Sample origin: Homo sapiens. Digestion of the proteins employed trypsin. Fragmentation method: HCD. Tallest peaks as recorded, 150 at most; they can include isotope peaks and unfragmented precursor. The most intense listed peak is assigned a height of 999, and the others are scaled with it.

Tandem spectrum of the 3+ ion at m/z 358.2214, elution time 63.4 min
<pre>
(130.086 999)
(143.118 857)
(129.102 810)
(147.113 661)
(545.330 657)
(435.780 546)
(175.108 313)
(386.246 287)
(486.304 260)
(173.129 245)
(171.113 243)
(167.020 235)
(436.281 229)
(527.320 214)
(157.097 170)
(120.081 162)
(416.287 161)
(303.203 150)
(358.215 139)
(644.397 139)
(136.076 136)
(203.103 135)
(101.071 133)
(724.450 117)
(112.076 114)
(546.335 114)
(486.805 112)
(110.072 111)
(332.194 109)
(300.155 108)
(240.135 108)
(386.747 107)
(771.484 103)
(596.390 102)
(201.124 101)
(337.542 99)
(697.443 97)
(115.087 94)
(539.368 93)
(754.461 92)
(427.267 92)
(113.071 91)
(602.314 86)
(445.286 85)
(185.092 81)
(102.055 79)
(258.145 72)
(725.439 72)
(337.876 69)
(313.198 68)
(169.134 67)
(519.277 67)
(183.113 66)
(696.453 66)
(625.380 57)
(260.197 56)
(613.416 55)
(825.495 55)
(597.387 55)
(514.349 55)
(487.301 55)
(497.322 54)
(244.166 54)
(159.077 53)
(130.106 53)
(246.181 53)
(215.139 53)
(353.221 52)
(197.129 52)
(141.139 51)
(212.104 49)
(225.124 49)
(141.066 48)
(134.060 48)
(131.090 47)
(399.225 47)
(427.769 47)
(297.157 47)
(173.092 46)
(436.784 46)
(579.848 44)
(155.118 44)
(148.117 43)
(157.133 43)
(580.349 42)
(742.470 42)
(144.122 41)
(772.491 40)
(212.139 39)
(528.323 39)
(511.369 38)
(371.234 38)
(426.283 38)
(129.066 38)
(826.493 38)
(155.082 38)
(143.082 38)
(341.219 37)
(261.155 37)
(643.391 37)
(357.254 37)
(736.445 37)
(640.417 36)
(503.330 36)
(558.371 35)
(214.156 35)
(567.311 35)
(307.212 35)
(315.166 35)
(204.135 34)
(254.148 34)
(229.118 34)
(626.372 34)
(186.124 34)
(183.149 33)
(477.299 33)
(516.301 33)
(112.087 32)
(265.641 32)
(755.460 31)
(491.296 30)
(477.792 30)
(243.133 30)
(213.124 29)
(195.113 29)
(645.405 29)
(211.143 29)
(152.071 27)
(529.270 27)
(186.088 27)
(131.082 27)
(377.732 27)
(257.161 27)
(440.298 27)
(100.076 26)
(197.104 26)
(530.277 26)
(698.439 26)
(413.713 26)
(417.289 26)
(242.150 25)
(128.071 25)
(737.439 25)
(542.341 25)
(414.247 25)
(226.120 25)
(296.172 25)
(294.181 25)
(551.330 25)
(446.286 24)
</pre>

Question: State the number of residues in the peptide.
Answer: The peptide has 10 residues.

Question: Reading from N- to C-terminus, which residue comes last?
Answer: K = lysine.

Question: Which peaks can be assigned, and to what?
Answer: y1-NH3 (130.086), y1-H2O (129.102), y1 (147.113), y8++ (435.780), a2 (175.108), y7++ (386.246), y9++ (486.304), y8++ 13C (436.281), b2 (203.103), imm Q (101.071), y9++ 13C (486.805), y3 (332.194), y7++ 13C (386.747), y7 (771.484), y6-NH3 (697.443), y7-NH3 (754.461), y8-NH3++ (427.267), b2-H2O (185.092), y2-NH3 (258.145), internal VGR (313.198), y1-H2O 13C (130.106), y1-NH3 13C (131.090), y8-NH3++ 13C (427.769), y8++ 13C2 (436.784), y1 13C (148.117), y7 13C (772.491), b7++ (371.234), internal VGRI (426.283), y3-NH3 (315.166), y9-H2O++ (477.299), imm R-NH3 (112.087), y7-NH3 13C (755.460), y9-NH3++ (477.792), y7-NH3++ (377.732), y2-H2O (257.161), internal GRII (440.298), internal TVGR (414.247)

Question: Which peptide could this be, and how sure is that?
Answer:
  TTVGRIIGQK (firm)

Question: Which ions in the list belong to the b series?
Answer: b2 and b7.

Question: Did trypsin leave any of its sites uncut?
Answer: 1 skipped, after R5.

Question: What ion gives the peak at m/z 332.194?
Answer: m/z 332.194 = y3; the last 3 residues (GQK), charge 1+.

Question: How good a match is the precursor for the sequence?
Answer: Calculated m/z 358.2206 implies an error of +2.2 ppm.